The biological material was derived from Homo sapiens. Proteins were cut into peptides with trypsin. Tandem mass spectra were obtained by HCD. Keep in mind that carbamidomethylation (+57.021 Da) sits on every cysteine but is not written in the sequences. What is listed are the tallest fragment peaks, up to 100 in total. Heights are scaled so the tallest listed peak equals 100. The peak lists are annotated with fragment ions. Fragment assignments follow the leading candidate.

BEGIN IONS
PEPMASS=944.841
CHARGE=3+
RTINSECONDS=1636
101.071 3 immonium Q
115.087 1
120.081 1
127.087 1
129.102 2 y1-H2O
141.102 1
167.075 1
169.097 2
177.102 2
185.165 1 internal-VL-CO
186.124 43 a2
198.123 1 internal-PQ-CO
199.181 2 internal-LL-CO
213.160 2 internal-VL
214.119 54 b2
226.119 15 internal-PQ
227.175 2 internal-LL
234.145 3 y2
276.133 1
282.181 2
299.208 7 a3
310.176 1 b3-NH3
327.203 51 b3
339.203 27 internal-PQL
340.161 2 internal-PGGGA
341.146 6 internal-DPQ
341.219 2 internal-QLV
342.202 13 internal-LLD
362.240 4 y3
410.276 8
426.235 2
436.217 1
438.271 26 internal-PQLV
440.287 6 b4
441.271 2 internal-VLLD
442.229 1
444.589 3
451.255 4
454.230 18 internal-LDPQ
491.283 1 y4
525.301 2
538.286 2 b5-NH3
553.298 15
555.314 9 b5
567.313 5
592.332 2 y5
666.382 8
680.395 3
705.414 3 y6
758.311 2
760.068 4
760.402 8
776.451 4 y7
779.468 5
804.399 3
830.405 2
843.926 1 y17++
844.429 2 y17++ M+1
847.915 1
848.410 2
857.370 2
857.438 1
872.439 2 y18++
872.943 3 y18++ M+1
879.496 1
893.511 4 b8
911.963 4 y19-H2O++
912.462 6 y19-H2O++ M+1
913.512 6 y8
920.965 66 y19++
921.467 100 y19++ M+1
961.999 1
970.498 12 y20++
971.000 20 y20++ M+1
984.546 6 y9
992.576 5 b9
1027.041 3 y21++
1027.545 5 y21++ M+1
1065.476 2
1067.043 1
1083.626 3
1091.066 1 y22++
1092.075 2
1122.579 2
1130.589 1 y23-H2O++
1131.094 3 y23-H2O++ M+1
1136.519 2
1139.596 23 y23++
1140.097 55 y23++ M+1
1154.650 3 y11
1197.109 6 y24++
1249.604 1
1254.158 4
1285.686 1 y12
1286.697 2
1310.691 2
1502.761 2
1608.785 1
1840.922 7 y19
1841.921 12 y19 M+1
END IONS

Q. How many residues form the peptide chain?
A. Residues: 28.

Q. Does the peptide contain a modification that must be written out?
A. Modifications to report: none.

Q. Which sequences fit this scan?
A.
1. NVLLDPQLVPGGGASEMAVAHALTEKSK - firm, 99%

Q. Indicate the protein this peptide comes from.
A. T-complex protein 1 subunit gamma (CCT3, P49368), residues 400 to 427.

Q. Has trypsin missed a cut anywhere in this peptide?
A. 1: after K26.